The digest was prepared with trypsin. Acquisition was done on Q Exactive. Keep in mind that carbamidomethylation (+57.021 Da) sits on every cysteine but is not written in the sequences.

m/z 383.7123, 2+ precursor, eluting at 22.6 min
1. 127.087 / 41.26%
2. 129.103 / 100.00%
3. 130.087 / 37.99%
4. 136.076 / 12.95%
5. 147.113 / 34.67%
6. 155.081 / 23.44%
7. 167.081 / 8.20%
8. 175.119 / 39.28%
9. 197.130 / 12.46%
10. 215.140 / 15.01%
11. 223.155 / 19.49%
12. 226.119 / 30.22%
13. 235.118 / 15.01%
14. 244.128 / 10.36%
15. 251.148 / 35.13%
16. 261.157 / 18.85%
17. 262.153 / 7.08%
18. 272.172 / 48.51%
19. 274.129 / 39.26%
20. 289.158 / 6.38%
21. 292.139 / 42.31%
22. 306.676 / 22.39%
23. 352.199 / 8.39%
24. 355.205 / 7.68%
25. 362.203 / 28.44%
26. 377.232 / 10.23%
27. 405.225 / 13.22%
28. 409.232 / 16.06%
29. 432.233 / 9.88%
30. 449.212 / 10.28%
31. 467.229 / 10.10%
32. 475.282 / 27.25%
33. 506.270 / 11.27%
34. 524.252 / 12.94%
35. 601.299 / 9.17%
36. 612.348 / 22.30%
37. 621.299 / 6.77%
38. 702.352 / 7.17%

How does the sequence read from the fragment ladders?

The 2+ precursor at m/z 383.7123 corresponds to a neutral mass of 765.410 Da.

With water plus a proton (19.018) as the starting point, the y ladder from the C-terminus reads:
y1 147.113: +128.095 = K
y2 261.157: +114.044 = N
y3 362.203: +101.046 = T
y4 475.282: +113.079 = L/I
y5 612.348: +137.066 = H
Last y ion to MH+: 154.07 = a gap consistent with G + P

b-ion ladder, read starting at the N-terminus, from a single proton (1.007):
b2 155.081: +154.074 = a gap consistent with G + P
b3 292.139: +137.058 = H
b4 405.225: +113.086 = L/I
b5 506.270: +101.045 = T
Taking water and the last b ion from MH+ leaves 242.14 = a gap consistent with E + L/I, or K + N

Together the steps give (154.074 Da)HLTNK, with each open stretch written as its mass. Read L as L or I.

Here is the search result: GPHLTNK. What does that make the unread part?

- GP: calculated 154.074, observed 154.074
Whole peptide: calculated 765.413 Da, measured 765.410.

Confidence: secure, 99%
Assignments: 147.113 y(1), 261.157 y(2), 362.203 y(3), 475.282 y(4), 612.348 y(5), 306.676 y(5)(2+), 355.205 y(6)(2+), 155.081 b(2), 292.139 b(3), 405.225 b(4), 506.270 b(5), 129.103 y(1)-H2O, 130.087 y(1)-NH3, 244.128 y(2)-NH3, 274.129 b(3)-H2O, 127.087 a(2), 377.232 a(4), 197.130 LT-H2O internal, 215.140 LT internal, 223.155 HL-CO internal, 235.118 PH internal, 251.148 HL internal, 352.199 HLT internal